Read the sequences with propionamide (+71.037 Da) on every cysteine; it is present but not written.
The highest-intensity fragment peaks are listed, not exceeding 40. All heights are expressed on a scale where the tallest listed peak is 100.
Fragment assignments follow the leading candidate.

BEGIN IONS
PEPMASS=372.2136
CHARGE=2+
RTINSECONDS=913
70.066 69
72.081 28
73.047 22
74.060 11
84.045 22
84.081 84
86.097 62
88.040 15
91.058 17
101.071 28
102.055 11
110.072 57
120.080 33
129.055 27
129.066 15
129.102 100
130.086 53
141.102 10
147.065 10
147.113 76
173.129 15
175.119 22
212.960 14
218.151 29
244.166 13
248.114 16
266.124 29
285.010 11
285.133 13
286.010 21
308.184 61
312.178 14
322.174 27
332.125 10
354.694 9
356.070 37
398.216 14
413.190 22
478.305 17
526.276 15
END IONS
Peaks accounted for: 84.08 = imm K-17 | 86.10 = imm L/I | 101.07 = a2 | 110.07 = imm H | 120.08 = imm F | 129.07 = b2 | 129.10 = y1-18 | 130.09 = y1-17 | 147.11 = y1 | 218.15 = y2 | 248.11 = b3-18 | 266.12 = b3 | 285.13 = int HF | 308.18 = y5^2+ | 398.22 = int HFL | 413.19 = b4 | 478.31 = y4 | 526.28 = b5
Likeliest peptide: GAHFLAK 98%
Elemental formula: C35H54N10O8
Monoisotopic mass: 742.4126 Da
Error: +0.1 ppm
Bonds covered: 5 of 6
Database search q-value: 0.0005
Stretches of unproven order: G1-A2

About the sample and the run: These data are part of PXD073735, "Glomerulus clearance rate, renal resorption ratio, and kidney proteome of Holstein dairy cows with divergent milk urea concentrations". Source organism: Bos taurus. Conditions of this sample: strain: German Holstein; material: kidney cortex and medulla; medium: total mixed ration, 15% crude protein. Enzyme used for proteolysis: trypsin. What were the spectra measured on? Q Exactive HF.